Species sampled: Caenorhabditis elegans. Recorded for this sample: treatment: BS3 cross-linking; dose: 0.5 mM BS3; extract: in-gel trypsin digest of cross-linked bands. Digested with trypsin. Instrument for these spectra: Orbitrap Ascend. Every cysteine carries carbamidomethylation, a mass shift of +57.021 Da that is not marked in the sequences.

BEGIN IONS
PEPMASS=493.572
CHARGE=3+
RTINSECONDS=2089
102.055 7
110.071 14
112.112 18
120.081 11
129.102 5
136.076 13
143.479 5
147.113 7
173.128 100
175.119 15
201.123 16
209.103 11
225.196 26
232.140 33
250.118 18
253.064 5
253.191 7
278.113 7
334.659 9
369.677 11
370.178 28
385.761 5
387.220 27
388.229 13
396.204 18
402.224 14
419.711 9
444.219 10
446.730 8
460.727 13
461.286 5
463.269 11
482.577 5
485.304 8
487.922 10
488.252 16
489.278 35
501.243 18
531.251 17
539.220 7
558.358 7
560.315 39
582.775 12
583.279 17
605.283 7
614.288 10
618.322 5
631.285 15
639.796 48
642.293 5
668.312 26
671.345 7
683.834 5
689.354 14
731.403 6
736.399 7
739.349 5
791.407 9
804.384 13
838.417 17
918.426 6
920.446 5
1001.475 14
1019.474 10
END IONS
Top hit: SLNYYGIHSPDGR (almost certain)
Modifications: none; Molecular formula: C65H95N19O21; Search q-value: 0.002; Source protein: Condensin complex subunit dpy-26 (dpy-26, G5EGE9); Position in protein: 285-297; Order not shown by the fragments: S1-L2, G6-I7, P10-D11
Interpreted peaks:
110.07 imm(H)
136.08 imm(Y)
173.13 a2
175.12 y1
201.12 b2
232.14 y2
250.12 int. NY-28
278.11 int. NY
334.66 y6(2+)
419.71 y8(2+)
444.22 y4
501.24 y9(2+)
531.25 y5
582.78 y10(2+)
631.29 y11-17(2+)
639.80 y11(2+)
668.31 y6
838.42 y8
1001.48 y9